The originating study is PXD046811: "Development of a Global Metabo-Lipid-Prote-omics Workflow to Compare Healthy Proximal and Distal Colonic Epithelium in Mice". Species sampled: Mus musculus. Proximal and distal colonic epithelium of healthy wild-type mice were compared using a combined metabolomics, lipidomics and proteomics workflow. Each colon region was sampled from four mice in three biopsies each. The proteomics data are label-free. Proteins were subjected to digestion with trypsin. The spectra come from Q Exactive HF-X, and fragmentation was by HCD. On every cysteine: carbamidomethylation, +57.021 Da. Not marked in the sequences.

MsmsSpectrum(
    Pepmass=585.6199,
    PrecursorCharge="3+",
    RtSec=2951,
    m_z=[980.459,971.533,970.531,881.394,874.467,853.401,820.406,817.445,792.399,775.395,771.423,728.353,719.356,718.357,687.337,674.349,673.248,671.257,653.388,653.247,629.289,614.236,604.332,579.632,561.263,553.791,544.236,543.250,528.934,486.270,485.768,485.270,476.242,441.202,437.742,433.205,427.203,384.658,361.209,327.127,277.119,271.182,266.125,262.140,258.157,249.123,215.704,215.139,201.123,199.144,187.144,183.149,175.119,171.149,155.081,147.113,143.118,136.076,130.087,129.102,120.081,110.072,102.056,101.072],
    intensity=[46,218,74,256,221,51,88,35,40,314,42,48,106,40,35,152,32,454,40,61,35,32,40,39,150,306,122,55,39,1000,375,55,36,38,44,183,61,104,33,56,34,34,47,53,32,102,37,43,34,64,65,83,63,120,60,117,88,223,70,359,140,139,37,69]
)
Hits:
1. HQCTSGPIVTLQGNDK 99%
PTMs: only the fixed ones
Chemical formula: C72H119N23O26S
Monoisotopic mass: 1753.8417 Da
Error: -2.2 ppm
Explained intensity: 52%
Bond coverage: 11 of 15
Protein: Synaptopodin-2 (Synpo2, Q91YE8)
Taxon: Mus musculus
Neutral mass: 1753.838 Da
Residues the ladder does not order: H1-Q2, C3-S5, G13-N14
Annotation: 671.257 (b6) | 485.768 (y9-NH3^2) | 129.102 (y1-H2O) | 775.395 (y7) | 881.394 (b8) | 874.467 (y8) | 433.205 (y4) | 674.349 (y6) | 561.263 (y5) | 110.072 (immonium H) | 544.236 (y5-NH3) | 147.113 (y1) | 384.658 (b7^2) | 130.087 (y1-NH3) | 101.072 (immonium Q) | 187.144 (internal TL-CO) | 653.247 (b6-H2O) | 155.081 (internal GP) | 327.127 (b6-H2O^2) | 485.270 (y9-H2O^2) | 543.250 (y5-H2O) | 262.140 (y2) | 853.401 (a8) | 266.125 (b2) | 980.459 (b9) | 215.139 (internal TL) | 441.202 (b8^2) | 201.123 (internal VT) | 614.236 (b5)